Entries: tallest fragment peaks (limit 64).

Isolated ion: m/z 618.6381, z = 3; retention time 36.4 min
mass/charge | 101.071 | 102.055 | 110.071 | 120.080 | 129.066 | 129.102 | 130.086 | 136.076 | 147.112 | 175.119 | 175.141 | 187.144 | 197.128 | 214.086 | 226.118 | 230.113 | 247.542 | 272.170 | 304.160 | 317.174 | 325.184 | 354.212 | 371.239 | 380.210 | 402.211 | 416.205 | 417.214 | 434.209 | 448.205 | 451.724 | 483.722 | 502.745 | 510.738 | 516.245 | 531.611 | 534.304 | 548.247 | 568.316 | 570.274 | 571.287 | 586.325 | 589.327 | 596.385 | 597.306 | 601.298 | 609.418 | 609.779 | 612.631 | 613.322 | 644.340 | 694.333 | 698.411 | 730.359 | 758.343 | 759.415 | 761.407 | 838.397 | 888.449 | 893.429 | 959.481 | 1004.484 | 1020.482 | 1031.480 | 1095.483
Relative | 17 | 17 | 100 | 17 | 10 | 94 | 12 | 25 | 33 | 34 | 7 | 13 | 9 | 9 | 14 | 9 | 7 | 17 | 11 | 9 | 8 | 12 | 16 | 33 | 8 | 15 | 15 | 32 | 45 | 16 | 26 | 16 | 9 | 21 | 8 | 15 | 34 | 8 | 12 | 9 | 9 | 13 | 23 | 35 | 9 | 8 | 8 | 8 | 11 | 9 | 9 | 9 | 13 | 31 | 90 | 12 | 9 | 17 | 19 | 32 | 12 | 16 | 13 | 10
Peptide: M[Oxidation]DERPIHAEPQYPVR [0.99]
Modified residues: oxidation on M1 | Chemical formula: C80H124N24O25S | Monoisotopic mass: 1852.8890 Da | Precursor mass error: +1.9 ppm | Matched intensity: 51% | Bond coverage: 7 of 14 | Source protein: Cadherin-2 (CDH2, P19022) | Position in protein: 809-823 | Protein's organism: Homo sapiens | Precursor neutral mass: 1852.892 Da | Order taken from the database: M1-I6, P10-Q11, P13-V14
What each peak is: 175.119 (y1), 371.239 (y3), 534.304 (y4), 759.415 (y6), 380.210 (y6^2), 888.449 (y7), 959.481 (y8), 758.343 (b6), 448.205 (b7^2), 483.722 (b8^2), 1095.483 (b9), 548.247 (b9^2), 354.212 (y3-NH3), 1031.480 (b9-CH4SO), 597.306 (p-CH4SO^3), 612.631 (p-H2O^3), 197.128 (PV internal), 226.118 (PQ internal), 101.071 (immonium Q), 102.055 (immonium E), 110.071 (immonium H), 136.076 (immonium Y)

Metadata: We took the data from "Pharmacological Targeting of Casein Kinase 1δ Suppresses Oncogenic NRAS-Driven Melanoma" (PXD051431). The sample was prepared from Homo sapiens. Sample details: material: cells; treatment: bait: FLAG-S-USP46; extract: tandem affinity purification (anti-FLAG then S-protein). The protease used was trypsin. Data were collected with HCD fragmentation on Q Exactive.